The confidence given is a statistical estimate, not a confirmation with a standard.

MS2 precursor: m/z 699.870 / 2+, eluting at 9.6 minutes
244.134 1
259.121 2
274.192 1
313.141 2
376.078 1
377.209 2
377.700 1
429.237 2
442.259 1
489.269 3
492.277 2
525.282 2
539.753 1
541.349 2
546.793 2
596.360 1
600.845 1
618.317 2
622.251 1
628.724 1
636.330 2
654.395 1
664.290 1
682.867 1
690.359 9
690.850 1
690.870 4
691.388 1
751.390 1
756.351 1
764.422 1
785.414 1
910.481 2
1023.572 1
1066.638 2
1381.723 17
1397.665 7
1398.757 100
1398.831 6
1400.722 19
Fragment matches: y4 489.27, y5 618.32, b5 525.28, b8 910.48, b9 1023.57, y2-NH3 244.13, b7-NH3 764.42, precursor-H2O^2 690.87
Peptide candidates:
- GRDVPKQELDNK (0.90)
Precursor neutral mass: 1397.725 Da | Order not fixed by the main ion series: G1-P5, K6-Q7, D10-K12

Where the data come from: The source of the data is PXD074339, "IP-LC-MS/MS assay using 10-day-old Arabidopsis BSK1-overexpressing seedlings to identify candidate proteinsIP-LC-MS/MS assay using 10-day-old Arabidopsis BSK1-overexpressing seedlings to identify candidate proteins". The material is from Arabidopsis thaliana. Sample conditions: material: seedlings; time: 10 days; extract: anti-GFP immunoprecipitation. The digestion used trypsin. The measurements used timsTOF Pro as the mass spectrometer and CID for fragmentation.